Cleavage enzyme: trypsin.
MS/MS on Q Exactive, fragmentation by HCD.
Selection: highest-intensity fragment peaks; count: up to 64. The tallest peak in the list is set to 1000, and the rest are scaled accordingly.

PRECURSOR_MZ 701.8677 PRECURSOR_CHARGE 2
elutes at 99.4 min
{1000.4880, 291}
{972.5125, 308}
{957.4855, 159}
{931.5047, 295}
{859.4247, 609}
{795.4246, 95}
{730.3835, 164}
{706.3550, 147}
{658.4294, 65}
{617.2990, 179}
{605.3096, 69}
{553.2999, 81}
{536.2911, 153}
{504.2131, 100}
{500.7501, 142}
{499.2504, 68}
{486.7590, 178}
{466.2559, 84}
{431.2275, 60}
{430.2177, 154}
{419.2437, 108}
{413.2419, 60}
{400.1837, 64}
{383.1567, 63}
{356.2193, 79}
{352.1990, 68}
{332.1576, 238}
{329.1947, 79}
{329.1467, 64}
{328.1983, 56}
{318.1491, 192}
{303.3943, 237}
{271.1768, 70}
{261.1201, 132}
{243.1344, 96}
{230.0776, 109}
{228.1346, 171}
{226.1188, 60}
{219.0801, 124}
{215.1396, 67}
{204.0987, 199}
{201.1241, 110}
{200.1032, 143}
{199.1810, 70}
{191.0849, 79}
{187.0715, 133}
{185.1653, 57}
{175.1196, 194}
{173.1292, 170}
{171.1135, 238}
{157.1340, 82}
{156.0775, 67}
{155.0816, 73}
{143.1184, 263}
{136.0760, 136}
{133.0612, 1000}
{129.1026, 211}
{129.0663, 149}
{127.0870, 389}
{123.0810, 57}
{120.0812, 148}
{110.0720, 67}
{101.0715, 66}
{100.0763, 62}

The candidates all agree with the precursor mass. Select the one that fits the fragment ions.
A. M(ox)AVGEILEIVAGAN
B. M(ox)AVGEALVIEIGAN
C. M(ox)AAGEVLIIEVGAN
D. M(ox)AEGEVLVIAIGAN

Candidate A, M(ox)AVGEILEIVAGAN.

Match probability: 0.99
Annotation:
y1 133.0612
b2-CH4SO 155.0816
y2-NH3 187.0715
a2 191.0849
AGA internal 200.1032
y2 204.0987
b2 219.0801
AVG internal 228.1346
y3 261.1201
b3 318.1491
y4 332.1576
EIL internal 356.2193
GEIL internal 413.2419
y5 431.2275
b5 504.2131
b6-CH4SO 553.2999
b6 617.2990
b7 730.3835
b8-CH4SO 795.4246
b8 859.4247
b9 972.5125